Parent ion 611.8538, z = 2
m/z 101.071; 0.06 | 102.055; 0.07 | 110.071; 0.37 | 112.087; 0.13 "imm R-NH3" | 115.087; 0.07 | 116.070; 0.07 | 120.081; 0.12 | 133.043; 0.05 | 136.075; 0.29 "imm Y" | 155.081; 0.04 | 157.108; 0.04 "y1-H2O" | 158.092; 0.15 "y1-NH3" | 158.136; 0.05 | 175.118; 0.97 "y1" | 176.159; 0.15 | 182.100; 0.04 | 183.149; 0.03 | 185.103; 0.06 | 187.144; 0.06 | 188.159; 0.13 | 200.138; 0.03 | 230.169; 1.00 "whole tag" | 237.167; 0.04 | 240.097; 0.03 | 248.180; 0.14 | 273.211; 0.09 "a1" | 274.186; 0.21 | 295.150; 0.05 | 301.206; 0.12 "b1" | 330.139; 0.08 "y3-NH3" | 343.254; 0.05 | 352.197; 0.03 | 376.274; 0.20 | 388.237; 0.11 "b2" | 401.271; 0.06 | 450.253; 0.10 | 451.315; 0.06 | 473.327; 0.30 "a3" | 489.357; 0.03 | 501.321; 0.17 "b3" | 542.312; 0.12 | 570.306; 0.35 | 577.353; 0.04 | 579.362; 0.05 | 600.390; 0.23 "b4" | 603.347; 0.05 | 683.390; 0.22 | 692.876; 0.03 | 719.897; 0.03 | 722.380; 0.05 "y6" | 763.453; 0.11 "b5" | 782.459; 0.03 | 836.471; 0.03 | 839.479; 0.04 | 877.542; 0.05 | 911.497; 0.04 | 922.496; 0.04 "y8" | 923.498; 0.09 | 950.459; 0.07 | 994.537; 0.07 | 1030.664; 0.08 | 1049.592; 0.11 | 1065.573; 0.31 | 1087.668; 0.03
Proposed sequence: [+229.1629]-ASLVYIGN[+0.9840]R
Probability: 99%
Mods: a TMT 6/10/11-plex tag on the N-terminus and deamidation on N8; Chemical formula: C52[13C]4H92N13[15N]O16; Source protein: Laminin subunit gamma-1 (NEMVEDRAFT_v1g119462, A7SIF3); Position in protein: 537-545; Measured neutral mass: 1221.693 Da; Order not shown by the fragments: I6-N8

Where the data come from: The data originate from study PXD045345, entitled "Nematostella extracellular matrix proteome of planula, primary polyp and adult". This one is from Nematostella vectensis. The sample: material: decellularized mesoglea (extracellular matrix). The protein sample was treated with trypsin for digestion. Instrument used: Q Exactive.